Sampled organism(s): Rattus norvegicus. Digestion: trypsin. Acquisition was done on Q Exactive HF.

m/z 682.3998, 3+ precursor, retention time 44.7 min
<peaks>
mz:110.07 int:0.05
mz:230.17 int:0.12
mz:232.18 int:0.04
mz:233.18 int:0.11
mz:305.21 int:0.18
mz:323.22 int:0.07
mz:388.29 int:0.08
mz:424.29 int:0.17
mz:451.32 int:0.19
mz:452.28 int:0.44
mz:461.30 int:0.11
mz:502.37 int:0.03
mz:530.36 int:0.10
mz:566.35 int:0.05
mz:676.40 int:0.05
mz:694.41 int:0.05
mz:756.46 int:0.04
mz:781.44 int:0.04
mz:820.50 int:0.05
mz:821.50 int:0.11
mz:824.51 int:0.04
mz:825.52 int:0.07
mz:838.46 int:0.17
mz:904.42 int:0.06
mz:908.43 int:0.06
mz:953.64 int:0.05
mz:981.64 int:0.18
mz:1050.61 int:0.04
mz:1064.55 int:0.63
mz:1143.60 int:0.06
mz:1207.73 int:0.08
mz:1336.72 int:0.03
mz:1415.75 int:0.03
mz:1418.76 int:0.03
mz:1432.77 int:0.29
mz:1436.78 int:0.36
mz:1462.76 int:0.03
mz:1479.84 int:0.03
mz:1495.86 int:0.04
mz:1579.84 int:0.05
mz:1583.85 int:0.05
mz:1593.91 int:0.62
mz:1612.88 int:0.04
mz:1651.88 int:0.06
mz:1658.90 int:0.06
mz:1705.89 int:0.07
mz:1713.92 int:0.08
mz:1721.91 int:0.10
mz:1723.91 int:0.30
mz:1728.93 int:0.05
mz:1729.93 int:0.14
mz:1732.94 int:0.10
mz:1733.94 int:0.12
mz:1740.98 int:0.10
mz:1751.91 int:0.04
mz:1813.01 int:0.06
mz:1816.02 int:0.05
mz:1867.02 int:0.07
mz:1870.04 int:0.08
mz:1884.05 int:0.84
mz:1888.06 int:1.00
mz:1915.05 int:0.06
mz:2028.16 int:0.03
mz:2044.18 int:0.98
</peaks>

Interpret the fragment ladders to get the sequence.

The precursor sits at m/z 682.3998 with charge 3+, so the neutral mass is 2044.178 Da.

y series (read from the C-terminus; start 19.018, water plus a proton):
y1 451.32: +432.30 = K(+304.21)
y2 566.35: +115.03 = D
y3 694.41: +128.06 = Q
y4 781.44: +87.03 = S
y5 838.46: +57.02 = G
y7 1064.55: +226.09 = possibly E + P (order not shown)
y9 1593.91: +529.36 = possibly K(+304.21) + P (order not shown)
Gap from the last y ion to MH+: 451.27 = F with the terminal +304.21

Starting from a proton (1.007), the b series reads from the N-terminus:
b1 452.28: +451.27 = F with the terminal +304.21
b3 981.64: +529.36 = possibly K(+304.21) + P (order not shown)
b5 1207.73: +226.09 = possibly E + P (order not shown)
b ion 1479.84: +272.11 = a gap (residues unknown)
Mass difference, last b ion to MH+ minus H2O: 547.33 = possibly D + K(+304.21) (order not shown)

Combined: (+304.21)-F<gap 529.36><gap 226.09>GSQDK(+304.21). These steps give only the mass of each gap.

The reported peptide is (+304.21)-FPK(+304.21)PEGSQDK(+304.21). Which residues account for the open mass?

PK(+304.21) weighs 529.355, for the gap of 529.36.
PE weighs 226.095, for the gap of 226.09.
Calculated mass 2044.177 Da; observed 2044.178 Da.

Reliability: 99%
Assigned peaks: 451.32 is y1 +K(+304.21), 566.35 is y2 +D, 694.41 is y3 +Q, 781.44 is y4 +S, 838.46 is y5 +G, 1064.55 is y7 +PE, 1593.91 is y9 +PK(+304.21), 452.28 is b1 +(+304.21)-F, 981.64 is b3 +PK(+304.21), 1207.73 is b5 +PE, 676.40 is b7(2+) +GS, 1479.84 is b8 +Q, 424.29 is a1, 953.64 is a3, 756.46 is int. PK(+304.21)PE, 305.21 is cleaved tag